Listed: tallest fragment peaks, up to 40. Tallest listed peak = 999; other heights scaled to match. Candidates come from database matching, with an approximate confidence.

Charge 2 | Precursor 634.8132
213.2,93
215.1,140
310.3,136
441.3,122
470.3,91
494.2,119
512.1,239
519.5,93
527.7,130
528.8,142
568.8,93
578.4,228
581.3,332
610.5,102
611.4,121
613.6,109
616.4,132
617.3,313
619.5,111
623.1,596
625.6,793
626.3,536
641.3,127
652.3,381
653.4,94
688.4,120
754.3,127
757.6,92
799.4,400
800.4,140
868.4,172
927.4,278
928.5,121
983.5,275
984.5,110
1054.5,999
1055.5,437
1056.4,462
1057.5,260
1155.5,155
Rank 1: VLEQFASEMSK [confident, 98%]
Modifications: none
Theoretical neutral mass: 1267.6118 Da
Error: +0.0 ppm
Bond coverage: 6 of 10
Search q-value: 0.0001
Order not shown by the fragments: V1-L2, E8-K11
Peak identities:
213.2,93 b(2)
215.1,140 n/a
310.3,136 n/a
441.3,122 n/a
470.3,91 b(4)
494.2,119 y(4)
512.1,239 n/a
519.5,93 n/a
527.7,130 n/a
528.8,142 y(9)++
568.8,93 n/a
578.4,228 n/a
581.3,332 y(5)
610.5,102 n/a
611.4,121 n/a
613.6,109 n/a
616.4,132 n/a
617.3,313 b(5)
619.5,111 n/a
623.1,596 n/a
625.6,793 parent-H2O++
626.3,536 n/a
641.3,127 n/a
652.3,381 y(6)
653.4,94 y(6) iso1
688.4,120 b(6)
754.3,127 n/a
757.6,92 n/a
799.4,400 y(7)
800.4,140 y(7) iso1
868.4,172 n/a
927.4,278 y(8)
928.5,121 y(8) iso1
983.5,275 n/a
984.5,110 n/a
1054.5,999 n/a
1055.5,437 n/a
1056.4,462 y(9)
1057.5,260 y(9) iso1
1155.5,155 n/a

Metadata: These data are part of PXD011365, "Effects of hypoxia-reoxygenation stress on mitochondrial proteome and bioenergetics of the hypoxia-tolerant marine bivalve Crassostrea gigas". The sample comes from Magallana gigas. Sample details: material: gill mitochondria; extract: phosphoprotein-enriched mitochondrial proteins. The digestion used trypsin. Fragment m/z values are accurate only to about 0.5.